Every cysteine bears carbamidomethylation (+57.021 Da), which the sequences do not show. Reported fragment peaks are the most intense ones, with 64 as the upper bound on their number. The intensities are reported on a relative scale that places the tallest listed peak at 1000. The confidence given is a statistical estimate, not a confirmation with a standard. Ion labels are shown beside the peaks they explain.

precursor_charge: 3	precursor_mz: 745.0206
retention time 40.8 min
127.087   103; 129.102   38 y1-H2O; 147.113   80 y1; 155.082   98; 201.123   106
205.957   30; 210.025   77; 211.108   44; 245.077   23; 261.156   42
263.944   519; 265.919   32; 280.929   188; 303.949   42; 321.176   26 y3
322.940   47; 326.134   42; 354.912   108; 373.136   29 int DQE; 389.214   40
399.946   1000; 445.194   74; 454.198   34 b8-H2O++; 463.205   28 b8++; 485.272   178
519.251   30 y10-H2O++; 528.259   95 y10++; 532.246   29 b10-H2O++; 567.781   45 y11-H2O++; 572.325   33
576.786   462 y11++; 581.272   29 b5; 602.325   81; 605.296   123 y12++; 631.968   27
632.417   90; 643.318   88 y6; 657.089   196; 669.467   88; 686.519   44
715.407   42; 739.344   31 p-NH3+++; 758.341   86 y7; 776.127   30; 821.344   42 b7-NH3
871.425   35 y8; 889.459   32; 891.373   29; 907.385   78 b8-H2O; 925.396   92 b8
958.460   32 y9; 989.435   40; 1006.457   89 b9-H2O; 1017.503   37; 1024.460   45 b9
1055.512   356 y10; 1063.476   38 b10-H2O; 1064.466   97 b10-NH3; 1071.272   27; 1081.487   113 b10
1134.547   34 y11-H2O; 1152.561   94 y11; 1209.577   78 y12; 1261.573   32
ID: QLSHDQESVGPPSLDGQHSSK, 99%
Precursor error: -0.3 ppm
Intensity explained: 41%
Taxon: Mus musculus
Precursor neutral mass: 2232.040 Da
Residues whose order the peaks leave open: Q1-D5, Q6-S8, G16-H18

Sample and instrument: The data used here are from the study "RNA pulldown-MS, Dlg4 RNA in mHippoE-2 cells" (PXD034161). Source species: Mus musculus. Recorded for this sample: strain: mHippoE-2; material: hippocampal cell line lysate; extract: RNA pulldown, streptavidin-agarose, biotin elution. The proteins were cleaved with trypsin. The instrument in this experiment was Q Exactive HF.